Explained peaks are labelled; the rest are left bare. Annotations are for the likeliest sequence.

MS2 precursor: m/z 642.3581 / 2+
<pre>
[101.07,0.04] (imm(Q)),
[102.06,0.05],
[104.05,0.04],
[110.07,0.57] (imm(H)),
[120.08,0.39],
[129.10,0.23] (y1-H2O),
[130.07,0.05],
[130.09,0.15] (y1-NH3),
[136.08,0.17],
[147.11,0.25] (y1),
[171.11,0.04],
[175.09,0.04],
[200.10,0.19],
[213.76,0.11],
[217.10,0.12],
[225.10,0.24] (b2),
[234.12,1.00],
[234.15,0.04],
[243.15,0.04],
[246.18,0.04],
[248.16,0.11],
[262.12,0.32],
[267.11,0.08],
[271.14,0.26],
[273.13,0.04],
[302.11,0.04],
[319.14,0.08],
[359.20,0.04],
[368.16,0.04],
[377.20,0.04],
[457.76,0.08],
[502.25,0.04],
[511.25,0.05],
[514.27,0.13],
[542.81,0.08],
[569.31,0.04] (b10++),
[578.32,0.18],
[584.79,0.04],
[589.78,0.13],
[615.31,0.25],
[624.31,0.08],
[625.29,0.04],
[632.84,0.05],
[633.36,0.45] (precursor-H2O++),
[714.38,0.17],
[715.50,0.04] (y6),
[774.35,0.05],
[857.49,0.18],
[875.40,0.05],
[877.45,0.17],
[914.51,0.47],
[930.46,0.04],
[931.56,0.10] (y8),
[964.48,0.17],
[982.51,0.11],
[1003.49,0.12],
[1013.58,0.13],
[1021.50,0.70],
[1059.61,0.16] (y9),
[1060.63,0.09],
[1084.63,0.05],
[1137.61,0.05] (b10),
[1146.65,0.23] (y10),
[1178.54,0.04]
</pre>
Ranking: {"HSQTDLVSRLK": "99%"}
Modified residues: none | Formula: C54H94N18O18 | Mass error: +1.8 ppm | From protein: Tumor protein p53-inducible protein 11 (Trp53i11, Q4QQM4) | Observed mass: 1282.702 Da | Stretches of unproven order: T4-D5, L6-L10
Probably co-isolated: NFGSYVTHETK (2+), giving y2 (248.16) | b2 (262.12) | b3 (319.14) | y3 (377.20) | y4 (514.27) | y5 (615.31) | y6 (714.38) | y7 (877.45) | y8 (964.48) | y9 (1021.50)

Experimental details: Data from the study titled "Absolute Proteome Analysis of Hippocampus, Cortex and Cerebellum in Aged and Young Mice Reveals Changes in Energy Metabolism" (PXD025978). The sample was prepared from Mus musculus. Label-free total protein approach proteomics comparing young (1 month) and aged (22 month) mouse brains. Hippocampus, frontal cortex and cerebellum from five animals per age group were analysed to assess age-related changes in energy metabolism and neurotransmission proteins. Sample details: strain: C57BL/10J; extract: SDS lysate, MED FASP LysC and trypsin digest. The peptides come from proteins digested with trypsin. The instrument was Q Exactive HF, and the fragmentation method was HCD.